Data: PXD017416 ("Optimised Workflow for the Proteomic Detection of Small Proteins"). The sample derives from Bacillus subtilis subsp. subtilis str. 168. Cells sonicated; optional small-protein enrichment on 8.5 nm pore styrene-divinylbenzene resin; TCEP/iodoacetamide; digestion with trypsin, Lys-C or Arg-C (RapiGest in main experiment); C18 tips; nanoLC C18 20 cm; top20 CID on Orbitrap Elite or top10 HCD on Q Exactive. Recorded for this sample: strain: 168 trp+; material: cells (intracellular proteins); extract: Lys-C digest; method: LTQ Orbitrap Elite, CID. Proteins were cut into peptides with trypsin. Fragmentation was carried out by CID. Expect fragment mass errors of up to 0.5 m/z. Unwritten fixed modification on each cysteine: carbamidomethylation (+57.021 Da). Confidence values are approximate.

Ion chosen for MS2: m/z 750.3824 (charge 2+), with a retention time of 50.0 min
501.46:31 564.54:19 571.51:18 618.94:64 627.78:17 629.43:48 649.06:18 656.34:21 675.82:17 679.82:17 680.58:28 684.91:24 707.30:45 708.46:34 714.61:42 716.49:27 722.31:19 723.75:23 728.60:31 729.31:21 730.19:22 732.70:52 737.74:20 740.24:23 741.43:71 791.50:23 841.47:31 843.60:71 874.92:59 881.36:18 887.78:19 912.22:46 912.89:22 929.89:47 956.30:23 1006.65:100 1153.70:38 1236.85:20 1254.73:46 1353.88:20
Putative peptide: MNTFYDVQQLLK (0.99)
Formula: C68H106N16O20S | Theoretical neutral mass: 1498.7490 Da | Mass error: +0.8 ppm | Matched intensity: 34% | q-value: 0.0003 | Protein match: Uncharacterized protein YqgQ (yqgQ, P54494) | Residues: 1-12 | Organism: Bacillus subtilis | Measured neutral mass: 1498.750 Da | Residues whose order the peaks leave open: Q9-K12
What each peak is: 501.46 is y4, 629.43 is y5, 684.91 is y11++, 728.60 is y6, 741.43 is parent-H2O++, 843.60 is y7, 1006.65 is y8, 1153.70 is y9, 1254.73 is y10